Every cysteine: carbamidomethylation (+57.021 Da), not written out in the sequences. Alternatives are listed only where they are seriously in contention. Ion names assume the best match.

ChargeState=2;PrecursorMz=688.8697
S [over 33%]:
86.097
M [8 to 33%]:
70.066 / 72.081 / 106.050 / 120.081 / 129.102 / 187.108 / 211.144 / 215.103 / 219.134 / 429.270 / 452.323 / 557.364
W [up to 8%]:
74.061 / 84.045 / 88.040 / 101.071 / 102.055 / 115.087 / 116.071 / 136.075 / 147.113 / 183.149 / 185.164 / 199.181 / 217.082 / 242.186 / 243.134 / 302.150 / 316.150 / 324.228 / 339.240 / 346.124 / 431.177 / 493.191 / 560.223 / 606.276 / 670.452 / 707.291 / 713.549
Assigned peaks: 106.050 y1 +S, 219.134 y2 +I, 429.270 y4 +PI, 557.364 y5 +K, 670.452 y6 +I, 215.103 b2 +DV, 316.150 b3 +T, 431.177 b4 +D, 560.223 b5 +E, 707.291 b6 +F, 88.040 a1, 187.108 a2, 183.149 int PI-CO, 211.144 int PI, 217.082 int TD, 242.186 int IK, 324.228 int PII, 339.240 int IKP, 346.124 int TDE, 452.323 int IKPI, 493.191 int TDEF, 70.066 imm(P), 72.081 imm(V), 74.061 imm(T), 84.045 imm(E-H2O), 86.097 imm(L/I), 102.055 imm(E), 120.081 imm(F)
Interpretation: DVTDEFIKPIIS
Reliability: 99%
Chemical formula: C63H101N13O21
Monoisotopic mass: 1375.7235 Da
Intensity explained: 86%
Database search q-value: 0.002
Source protein: 2,3-bisphosphoglycerate-independent phosphoglycerate mutase (CNAG_06900, J9VL33)
Observed mass: 1375.725 Da
Residues the ladder does not order: D1-V2, P9-I10

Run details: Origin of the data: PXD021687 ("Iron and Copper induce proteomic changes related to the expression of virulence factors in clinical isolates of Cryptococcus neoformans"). The sample was prepared from Cryptococcus neoformans VNI. Conditions of this sample: strain: clinical isolate 2807 (VNI); material: cytoplasmic protein extract of yeast cells; medium: minimal medium. The enzyme used for digestion was trypsin. The mass spectrometer was Q Exactive HF.